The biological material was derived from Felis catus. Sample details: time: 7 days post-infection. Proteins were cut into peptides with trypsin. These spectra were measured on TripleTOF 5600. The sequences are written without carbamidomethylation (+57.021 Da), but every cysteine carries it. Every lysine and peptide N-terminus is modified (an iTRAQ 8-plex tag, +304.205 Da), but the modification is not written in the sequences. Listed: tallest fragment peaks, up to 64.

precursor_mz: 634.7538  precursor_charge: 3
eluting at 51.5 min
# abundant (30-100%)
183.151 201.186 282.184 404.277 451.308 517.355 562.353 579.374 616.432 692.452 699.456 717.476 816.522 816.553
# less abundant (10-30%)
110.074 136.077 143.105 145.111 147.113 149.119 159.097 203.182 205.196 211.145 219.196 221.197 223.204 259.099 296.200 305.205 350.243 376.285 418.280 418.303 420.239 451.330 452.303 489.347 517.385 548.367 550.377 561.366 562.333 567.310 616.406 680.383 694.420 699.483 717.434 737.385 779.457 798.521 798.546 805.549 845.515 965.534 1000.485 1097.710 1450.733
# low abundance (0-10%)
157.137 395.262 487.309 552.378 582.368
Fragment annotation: a1 376.29; int. PLAL 395.26; b1 404.28; y1 451.31; b2 517.36; y2-H2O 561.37; y2-NH3 562.35; y2 579.37; b3 616.43; y3 692.45; b4-H2O 699.48; b4 717.48; b5-H2O 798.55; y4 805.55; b5 816.55; b8 1097.71
Putative IDs:
1) VLVTVPLALLQK | 99%
Molecular formula: C76[13C]14H160N20[15N]2O21; Calculated monoisotopic mass: 1901.2539 Da; Protein: Lysine demethylase 1B (KDM1B, A0ABI7YYE7); Location: 810-821; Neutral mass: 1901.240 Da